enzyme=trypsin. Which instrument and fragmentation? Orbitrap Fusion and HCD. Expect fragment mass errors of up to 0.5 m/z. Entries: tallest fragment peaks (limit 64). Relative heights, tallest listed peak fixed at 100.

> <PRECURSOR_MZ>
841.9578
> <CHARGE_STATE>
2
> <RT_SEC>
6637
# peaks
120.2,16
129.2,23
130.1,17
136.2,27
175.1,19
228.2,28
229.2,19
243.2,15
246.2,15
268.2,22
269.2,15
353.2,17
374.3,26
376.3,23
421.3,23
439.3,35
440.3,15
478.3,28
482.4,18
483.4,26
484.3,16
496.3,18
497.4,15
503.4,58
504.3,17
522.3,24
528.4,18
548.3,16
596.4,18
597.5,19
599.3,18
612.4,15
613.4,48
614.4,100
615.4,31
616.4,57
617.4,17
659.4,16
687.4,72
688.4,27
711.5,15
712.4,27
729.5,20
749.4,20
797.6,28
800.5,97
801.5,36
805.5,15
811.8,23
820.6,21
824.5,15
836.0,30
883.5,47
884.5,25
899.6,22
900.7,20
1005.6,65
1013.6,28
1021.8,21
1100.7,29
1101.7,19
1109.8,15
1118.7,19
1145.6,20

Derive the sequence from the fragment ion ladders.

Precursor (2+) at m/z 841.9578: neutral mass 1681.901 Da.

We read the y series from the C-terminus, starting from water plus a proton (19.018):
y1 175.1: +156.1 = R
y2 246.2: +71.1 = A
y3 374.3: +128.1 = K/Q
y4 503.4: +129.1 = E
y5 616.4: +113.0 = L/I
y6 687.4: +71.0 = A
y7 800.5: +113.1 = L/I
y8 899.6: +99.1 = V
y9 1013.6: +114.0 = N
y10 1100.7: +87.1 = S
Remainder from the last y ion to MH+: 582.2 = residues left unassigned

Stepping through the b ions from the N-terminus, beginning from a proton (1.007):
b(n) 439.3: +438.3 = residues left unassigned
b(n) 496.3: +57.0 = G
b(n) 883.5: +387.2 = residues left unassigned

Given the precursor mass, the b ion at 496.3 and the y ion at 1100.7 break bonds that are 86.9 apart: S

The steps fix <438.3>GSSNVLALE(K/Q)AR, where a mass stands for residues that they leave open. I and L are not distinguished.

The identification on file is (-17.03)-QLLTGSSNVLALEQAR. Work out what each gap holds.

(-17.03)-QLLT weighs 438.248, for the gap of 438.3.
Peptide mass: 1681.900 Da (calculated).

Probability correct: 0.99
Annotated peaks: 800.5 y7; 687.4 y6; 503.4 y4; 616.4 y5; 883.5 b9; 801.5 y7 iso1; 439.3 b4; 1100.7 y10; 228.2 y2-H2O; 478.3 b5-H2O; 1013.6 y9; 688.4 y6 iso1; 374.3 y3; 884.5 b9 iso1; 421.3 b4-H2O; 899.6 y8; 1101.7 y10 iso1; 175.1 y1; 496.3 b5; 617.4 y5 iso1; 504.3 y4 iso1; 246.2 y2